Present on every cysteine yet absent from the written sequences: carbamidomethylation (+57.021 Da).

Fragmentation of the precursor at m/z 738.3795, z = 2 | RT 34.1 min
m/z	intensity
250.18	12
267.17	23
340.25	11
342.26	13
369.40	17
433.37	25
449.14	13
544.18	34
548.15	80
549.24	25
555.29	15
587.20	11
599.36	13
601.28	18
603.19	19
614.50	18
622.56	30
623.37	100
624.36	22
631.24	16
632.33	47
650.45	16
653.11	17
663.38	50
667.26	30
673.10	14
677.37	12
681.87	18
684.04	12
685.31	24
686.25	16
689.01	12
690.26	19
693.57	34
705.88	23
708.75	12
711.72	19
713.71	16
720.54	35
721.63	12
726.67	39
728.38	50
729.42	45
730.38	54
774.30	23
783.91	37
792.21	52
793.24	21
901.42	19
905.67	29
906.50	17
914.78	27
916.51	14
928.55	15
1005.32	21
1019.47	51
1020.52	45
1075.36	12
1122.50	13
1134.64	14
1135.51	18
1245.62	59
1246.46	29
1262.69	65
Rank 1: NVQDNLEDFK(+6)NK(+6) (confident, 99%)
Mods: a heavy SILAC label on K10 and a heavy SILAC label on K12 | Theoretical neutral mass: 1474.7455 Da | Mass error: -0.7 ppm | Bonds covered: 9 of 11 | Species: Mus musculus | Measured neutral mass: 1474.744 Da
Identified fragments: y2-NH3 250.18; y2 267.17; b3 342.26; y4 548.15; y4 M+1 549.24; y5 663.38; b6-NH3 667.26; y6-H2O 774.30; y6 792.21; y6 M+1 793.24; y7 905.67; y7 M+1 906.50; b8 928.55; y8 1019.47; b9 1075.36; y9 1134.64; y10 1262.69

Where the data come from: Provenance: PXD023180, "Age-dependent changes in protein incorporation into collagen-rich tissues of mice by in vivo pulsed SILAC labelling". This one is from Mus musculus. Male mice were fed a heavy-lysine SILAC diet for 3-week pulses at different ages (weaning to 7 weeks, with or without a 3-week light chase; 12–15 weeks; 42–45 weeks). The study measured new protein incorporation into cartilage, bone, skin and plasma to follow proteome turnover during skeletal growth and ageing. Sample details: treatment: pulsed SILAC heavy lysine diet. Protein digestion was performed with trypsin. Fragmented using CID. Low-resolution MS/MS; allow 0.5 m/z on fragment masses.